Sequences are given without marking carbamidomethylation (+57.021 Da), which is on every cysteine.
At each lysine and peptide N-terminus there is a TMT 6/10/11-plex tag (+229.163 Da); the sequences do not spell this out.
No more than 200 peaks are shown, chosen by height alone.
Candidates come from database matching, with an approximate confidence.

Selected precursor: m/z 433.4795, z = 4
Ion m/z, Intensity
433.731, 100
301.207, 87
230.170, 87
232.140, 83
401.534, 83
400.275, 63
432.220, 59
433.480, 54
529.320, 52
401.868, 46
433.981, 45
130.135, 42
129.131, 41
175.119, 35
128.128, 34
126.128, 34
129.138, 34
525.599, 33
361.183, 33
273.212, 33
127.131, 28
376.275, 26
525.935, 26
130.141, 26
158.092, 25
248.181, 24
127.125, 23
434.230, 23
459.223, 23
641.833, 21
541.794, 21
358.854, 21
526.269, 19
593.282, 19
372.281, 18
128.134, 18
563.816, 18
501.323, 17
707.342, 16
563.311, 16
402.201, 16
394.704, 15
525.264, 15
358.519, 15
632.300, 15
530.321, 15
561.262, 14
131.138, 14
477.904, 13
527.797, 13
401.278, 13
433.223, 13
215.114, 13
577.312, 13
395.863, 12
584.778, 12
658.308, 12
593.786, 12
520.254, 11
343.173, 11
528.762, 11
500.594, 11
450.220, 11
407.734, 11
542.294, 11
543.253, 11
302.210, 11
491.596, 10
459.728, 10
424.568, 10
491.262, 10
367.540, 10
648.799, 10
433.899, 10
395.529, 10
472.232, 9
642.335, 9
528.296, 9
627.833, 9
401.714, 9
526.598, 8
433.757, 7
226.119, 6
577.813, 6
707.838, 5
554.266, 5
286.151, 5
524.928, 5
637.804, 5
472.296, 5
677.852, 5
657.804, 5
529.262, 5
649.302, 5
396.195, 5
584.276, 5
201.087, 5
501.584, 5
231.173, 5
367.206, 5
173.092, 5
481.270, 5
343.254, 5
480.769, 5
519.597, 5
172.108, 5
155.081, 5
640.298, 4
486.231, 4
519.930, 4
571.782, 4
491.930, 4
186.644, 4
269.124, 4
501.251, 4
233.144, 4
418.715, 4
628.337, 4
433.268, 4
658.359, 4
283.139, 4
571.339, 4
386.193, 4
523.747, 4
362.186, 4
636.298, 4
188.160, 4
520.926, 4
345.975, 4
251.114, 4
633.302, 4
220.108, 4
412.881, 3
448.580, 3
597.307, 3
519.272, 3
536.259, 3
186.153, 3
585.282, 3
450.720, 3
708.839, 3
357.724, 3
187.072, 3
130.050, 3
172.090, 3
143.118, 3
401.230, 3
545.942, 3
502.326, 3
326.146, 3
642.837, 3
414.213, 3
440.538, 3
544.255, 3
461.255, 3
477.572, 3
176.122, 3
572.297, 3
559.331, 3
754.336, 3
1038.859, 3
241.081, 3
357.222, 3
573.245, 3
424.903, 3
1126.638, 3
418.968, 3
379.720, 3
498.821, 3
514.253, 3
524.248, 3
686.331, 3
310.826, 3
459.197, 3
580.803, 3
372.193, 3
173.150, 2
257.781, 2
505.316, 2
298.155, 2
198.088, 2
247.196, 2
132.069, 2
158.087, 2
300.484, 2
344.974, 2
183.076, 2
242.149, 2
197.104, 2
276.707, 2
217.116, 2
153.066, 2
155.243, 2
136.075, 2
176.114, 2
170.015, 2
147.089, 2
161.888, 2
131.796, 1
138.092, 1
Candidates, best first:
- AVEERERAEAEGR (99%)
Formula: C67[13C]4H120N23[15N]O26
Monoisotopic mass: 1729.8910 Da
Share of listed intensity explained: 68%
Cleavages seen: 11 of 12
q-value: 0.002
Source protein: Myosin-14 (MYH14, Q7Z406)
Organism: Homo sapiens
Measured neutral mass: 1729.889 Da
Labelled peaks:
ion	m/z
reporter	126.13
reporter	127.13
reporter	127.13
reporter	128.13
reporter	128.13
reporter	129.13
reporter	129.14
reporter	130.14
reporter	130.14
reporter	131.14
y1-NH3	158.09
y3-H2O++	172.09
internal-AE-CO	173.09
y1	175.12
y1 iso1	176.12
internal-AE-H2O	183.08
internal-EG	187.07
internal-AE	201.09
y2-NH3	215.11
intact tag	230.17
intact tag iso1	231.17
y2	232.14
y2 iso1	233.14
a1	273.21
internal-ER	286.15
b1	301.21
b1 iso1	302.21
y3-H2O	343.17
y9+++	358.52
y3	361.18
y3 iso1	362.19
b7+++	367.21
a2	372.28
y7-NH3++	386.19
y7++	394.70
b2	400.28
b2 iso1	401.28
y10+++	401.53
y10+++ iso1	401.87
y10+++ iso2	402.20
b5++	407.73
y4-H2O	414.21
precursor++++	433.48
precursor++++ iso1	433.73
precursor++++ iso2	433.98
precursor++++ iso3	434.23
y8-H2O++	450.22
y8-H2O++ iso1	450.72
y8++	459.22
y8++ iso1	459.73
y12+++	477.57
internal-ERAE	486.23
b11+++	500.59
a3	501.32
a3 iso1	502.33
b12+++	519.60
b12+++ iso1	519.93
y9-NH3++	528.76
y9-NH3++ iso1	529.26
b3	529.32
b3 iso1	530.32
b7-NH3++	541.79
b7-NH3++ iso1	542.29
y5-H2O	543.25
y5-H2O iso1	544.26
y5	561.26
b8-NH3++	577.31
b8-NH3++ iso1	577.81
y10-NH3++	593.28
y10-NH3++ iso1	593.79
y6	632.30
y6 iso1	633.30
b9-NH3++	641.83
b9-NH3++ iso1	642.34
b9-NH3++ iso2	642.84
y11-NH3++	657.80
b4	658.36
y12-NH3++	707.34
y12-NH3++ iso1	707.84

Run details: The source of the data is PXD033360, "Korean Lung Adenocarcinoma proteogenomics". The sample was obtained from Homo sapiens. The protease here was trypsin. The instrument was Q Exactive, and the fragmentation method was HCD.